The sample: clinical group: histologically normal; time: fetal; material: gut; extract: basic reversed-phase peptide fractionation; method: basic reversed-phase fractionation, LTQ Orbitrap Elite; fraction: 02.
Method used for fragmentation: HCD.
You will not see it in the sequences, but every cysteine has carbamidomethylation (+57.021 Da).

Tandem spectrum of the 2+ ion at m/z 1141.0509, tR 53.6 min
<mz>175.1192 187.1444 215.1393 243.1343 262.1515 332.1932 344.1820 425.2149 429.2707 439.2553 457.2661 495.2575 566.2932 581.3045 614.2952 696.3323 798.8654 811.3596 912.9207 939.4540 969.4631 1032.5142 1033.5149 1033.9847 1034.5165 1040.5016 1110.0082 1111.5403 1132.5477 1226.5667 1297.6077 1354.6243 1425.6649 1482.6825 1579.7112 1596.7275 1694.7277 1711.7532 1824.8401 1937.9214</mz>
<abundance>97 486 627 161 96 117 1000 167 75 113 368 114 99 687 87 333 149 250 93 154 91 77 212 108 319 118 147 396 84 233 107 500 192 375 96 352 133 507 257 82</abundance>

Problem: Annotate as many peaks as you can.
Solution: 175.1192 is y1; 187.1444 is a2; 215.1393 is b2; 243.1343 is int LE; 262.1515 is y2; 344.1820 is b3; 425.2149 is y3; 429.2707 is a4; 439.2553 is b4-H2O; 457.2661 is b4; 581.3045 is y5; 696.3323 is y6; 798.8654 is y16++; 811.3596 is y7; 912.9207 is y18++; 939.4540 is y8; 969.4631 is y19++; 1033.9847 is y20++; 1040.5016 is y9; 1111.5403 is y10; 1132.5477 is p-NH3++; 1226.5667 is y11; 1297.6077 is y12; 1354.6243 is y13; 1425.6649 is y14; 1482.6825 is y15; 1579.7112 is y16-NH3; 1596.7275 is y16; 1694.7277 is y17-NH3; 1711.7532 is y17; 1824.8401 is y18; 1937.9214 is y19

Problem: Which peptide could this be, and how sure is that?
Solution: TLELLDNGAGADATKDDGVYSR
Match confidence: almost certain, 99%

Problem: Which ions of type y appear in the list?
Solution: y1, y2, y3, y5, y6, y7, y8, y9, y10, y11, y12, y13, y14, y15, y16, y17, y18, y19 and y20.

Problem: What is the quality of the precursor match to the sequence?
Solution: The theoretical value, m/z 1141.0508, yields a relative error of +0.1 ppm.